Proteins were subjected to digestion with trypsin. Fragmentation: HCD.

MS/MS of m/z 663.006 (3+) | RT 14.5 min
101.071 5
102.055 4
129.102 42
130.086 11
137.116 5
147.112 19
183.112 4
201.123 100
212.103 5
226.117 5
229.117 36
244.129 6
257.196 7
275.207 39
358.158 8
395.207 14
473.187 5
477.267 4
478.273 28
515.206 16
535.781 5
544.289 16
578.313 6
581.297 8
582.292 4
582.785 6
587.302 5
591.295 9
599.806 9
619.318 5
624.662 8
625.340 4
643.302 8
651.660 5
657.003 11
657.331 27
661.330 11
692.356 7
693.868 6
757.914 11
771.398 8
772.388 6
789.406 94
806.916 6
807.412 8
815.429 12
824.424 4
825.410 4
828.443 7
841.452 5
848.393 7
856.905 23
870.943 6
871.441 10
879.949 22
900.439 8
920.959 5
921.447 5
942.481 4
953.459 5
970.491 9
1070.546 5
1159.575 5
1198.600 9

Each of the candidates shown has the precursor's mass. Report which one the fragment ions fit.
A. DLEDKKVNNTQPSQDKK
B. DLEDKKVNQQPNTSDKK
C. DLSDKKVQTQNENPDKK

DLEDKKVNQQPNTSDKK, candidate B.

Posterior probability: 0.99
Marked peaks: 147.112 is y1 | 275.207 is y2 | 477.267 is y4 | 578.313 is y5 | 692.356 is y6 | 789.406 is y7 | 395.207 is y7^2 | 1159.575 is y10 | 693.868 is y12^2 | 757.914 is y13^2 | 815.429 is y14^2 | 879.949 is y15^2 | 624.662 is y16^3 | 229.117 is b2 | 358.158 is b3 | 473.187 is b4 | 828.443 is b7 | 942.481 is b8 | 1070.546 is b9 | 535.781 is b9^2 | 1198.600 is b10 | 599.806 is b10^2 | 856.905 is b15^2 | 920.959 is b16^2 | 129.102 is y1-H2O | 130.086 is y1-NH3 | 257.196 is y2-H2O | 771.398 is y7-H2O | 772.388 is y7-NH3 | 900.439 is y8-NH3 | 806.916 is y14-NH3^2 | 870.943 is y15-H2O^2 | 871.441 is y15-NH3^2 | 591.295 is b10-NH3^2 | 848.393 is b15-NH3^2 | 201.123 is a2 | 657.003 is prec-H2O^3 | 657.331 is prec-NH3^3 | 212.103 is int PN | 226.117 is int QP | 244.129 is int DK | 515.206 is int PNTSD | 643.302 is int PNTSDK | 101.071 is imm Q | 102.055 is imm E | 807.412 is y14-NH3^2 iso1